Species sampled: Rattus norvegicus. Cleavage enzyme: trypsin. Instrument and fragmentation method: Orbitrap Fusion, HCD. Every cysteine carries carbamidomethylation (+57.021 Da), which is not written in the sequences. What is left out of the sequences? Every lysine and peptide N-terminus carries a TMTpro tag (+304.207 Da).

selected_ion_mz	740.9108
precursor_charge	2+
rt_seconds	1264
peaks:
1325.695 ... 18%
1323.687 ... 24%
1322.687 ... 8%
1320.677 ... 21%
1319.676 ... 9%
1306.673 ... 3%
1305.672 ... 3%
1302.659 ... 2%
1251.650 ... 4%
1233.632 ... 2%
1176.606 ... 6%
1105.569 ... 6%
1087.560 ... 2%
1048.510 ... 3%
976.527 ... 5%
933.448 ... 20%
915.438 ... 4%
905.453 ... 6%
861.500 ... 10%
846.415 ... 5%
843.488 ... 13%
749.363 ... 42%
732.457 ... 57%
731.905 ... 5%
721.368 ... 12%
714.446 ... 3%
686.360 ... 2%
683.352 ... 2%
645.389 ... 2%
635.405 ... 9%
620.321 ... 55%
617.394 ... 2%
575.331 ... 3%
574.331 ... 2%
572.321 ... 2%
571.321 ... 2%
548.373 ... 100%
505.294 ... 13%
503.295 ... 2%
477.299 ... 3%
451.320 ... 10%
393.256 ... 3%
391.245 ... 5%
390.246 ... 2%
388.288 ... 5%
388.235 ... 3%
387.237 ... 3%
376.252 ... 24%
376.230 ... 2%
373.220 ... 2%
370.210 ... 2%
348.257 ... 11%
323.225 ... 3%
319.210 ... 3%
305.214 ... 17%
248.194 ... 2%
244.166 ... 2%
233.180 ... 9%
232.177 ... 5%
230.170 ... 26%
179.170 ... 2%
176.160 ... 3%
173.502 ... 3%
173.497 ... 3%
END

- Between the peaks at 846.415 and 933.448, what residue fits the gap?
  Taking the difference yields 87.033, in agreement with serine (S), residue mass 87.032.

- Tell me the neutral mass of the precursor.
  1479.807 Da, where the mass equals 2 times (m/z − 1.00728).

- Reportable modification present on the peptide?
  No.

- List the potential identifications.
  - AEDEPSPK, secure

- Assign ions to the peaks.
  451.320 [y1]; 548.373 [y2]; 635.405 [y3]; 732.457 [y4]; 861.500 [y5]; 976.527 [y6]; 1105.569 [y7]; 376.252 [b1]; 505.294 [b2]; 620.321 [b3]; 749.363 [b4]; 846.415 [b5]; 933.448 [b6]; 617.394 [y3-H2O]; 714.446 [y4-H2O]; 843.488 [y5-H2O]; 1087.560 [y7-H2O]; 915.438 [b6-H2O]; 348.257 [a1]; 477.299 [a2]; 721.368 [a4]; 905.453 [a6]; 731.905 [p-H2O 2+]; 305.214 [whole tag]